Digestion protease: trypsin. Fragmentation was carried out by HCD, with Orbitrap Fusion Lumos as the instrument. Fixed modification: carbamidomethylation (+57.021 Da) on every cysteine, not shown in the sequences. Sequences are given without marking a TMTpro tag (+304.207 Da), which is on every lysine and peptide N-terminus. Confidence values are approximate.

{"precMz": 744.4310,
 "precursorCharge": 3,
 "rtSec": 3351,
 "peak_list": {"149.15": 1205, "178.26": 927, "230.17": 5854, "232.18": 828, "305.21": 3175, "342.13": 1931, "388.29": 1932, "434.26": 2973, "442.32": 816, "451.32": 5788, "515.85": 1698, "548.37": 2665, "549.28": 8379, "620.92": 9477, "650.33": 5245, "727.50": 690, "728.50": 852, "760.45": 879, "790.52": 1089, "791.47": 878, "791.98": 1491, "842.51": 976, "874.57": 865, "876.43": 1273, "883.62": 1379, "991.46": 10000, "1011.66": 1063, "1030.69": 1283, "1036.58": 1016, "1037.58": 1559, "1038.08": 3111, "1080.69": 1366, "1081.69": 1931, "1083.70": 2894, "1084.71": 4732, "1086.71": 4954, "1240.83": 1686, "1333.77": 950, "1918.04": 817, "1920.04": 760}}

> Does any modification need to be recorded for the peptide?
None.

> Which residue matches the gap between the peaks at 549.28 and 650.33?
The separation is 101.05, consistent with threonine (T) at residue mass 101.05.

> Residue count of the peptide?
11 residues.

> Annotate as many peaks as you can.
- y1+, 451.32
- y2+, 883.62
- y2++, 442.32
- y3+, 1030.69
- y3++, 515.85
- y5+, 1240.83
- y5++, 620.92
- b1+, 434.26
- b2+, 549.28
- b3+, 650.33
- b5+, 876.43
- b6+, 991.46
- internal-PED, 342.13
- internal-PLFK, 790.52
- whole tag, 305.21

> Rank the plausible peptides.
EDTPEDPLFKK 99%

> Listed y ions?
y1, y2, y3 and y5.

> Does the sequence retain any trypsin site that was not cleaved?
Missed cleavages: 1; C-terminal to K10.

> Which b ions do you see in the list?
b1, b2, b3, b5 and b6.